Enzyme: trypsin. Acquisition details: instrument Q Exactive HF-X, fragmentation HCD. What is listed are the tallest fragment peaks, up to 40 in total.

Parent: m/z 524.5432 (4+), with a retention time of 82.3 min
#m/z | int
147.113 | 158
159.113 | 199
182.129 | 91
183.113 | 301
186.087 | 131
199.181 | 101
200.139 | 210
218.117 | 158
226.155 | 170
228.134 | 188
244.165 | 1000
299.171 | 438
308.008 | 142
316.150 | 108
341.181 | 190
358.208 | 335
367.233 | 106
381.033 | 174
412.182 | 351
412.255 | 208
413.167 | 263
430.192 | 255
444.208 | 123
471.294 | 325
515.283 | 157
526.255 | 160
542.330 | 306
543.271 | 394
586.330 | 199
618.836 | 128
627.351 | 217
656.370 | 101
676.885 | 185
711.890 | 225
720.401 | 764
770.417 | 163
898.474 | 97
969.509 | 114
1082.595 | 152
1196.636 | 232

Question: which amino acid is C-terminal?
The residue is lysine (K).

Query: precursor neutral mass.
Neutral mass = 4 × (m/z − 1.00728) = 2094.144 Da.

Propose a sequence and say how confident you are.
QVSDLISVLREANQAINPK
Est. probability: 99%

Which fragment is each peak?
147.113 -> y1 +K, 244.165 -> y2 +P, 358.208 -> y3 +N, 471.294 -> y4 +I, 542.330 -> y5 +A, 627.351 -> y11 2+, 676.885 -> y12 2+ +V, 720.401 -> y13 2+ +S, 228.134 -> b2 +QV, 430.192 -> b4 +SD, 543.271 -> b5 +L, 226.155 -> y2-H2O, 341.181 -> y3-NH3, 618.836 -> y11-NH3 2+, 711.890 -> y13-NH3 2+, 412.182 -> b4-H2O, 413.167 -> b4-NH3, 526.255 -> b5-NH3, 200.139 -> a2, 515.283 -> a5, 186.087 -> internal-AN, 299.171 -> internal-AIN, 316.150 -> internal-SDL

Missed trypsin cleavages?
The chain stayed uncut after R10, which makes 1.

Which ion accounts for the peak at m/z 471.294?
The peak at m/z 471.294 is y4: the last 4 residues (INPK), charge 1+.

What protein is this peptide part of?
Probable ATP-dependent RNA helicase DDX5 (Ddx5, Q61656), residues 452 to 470.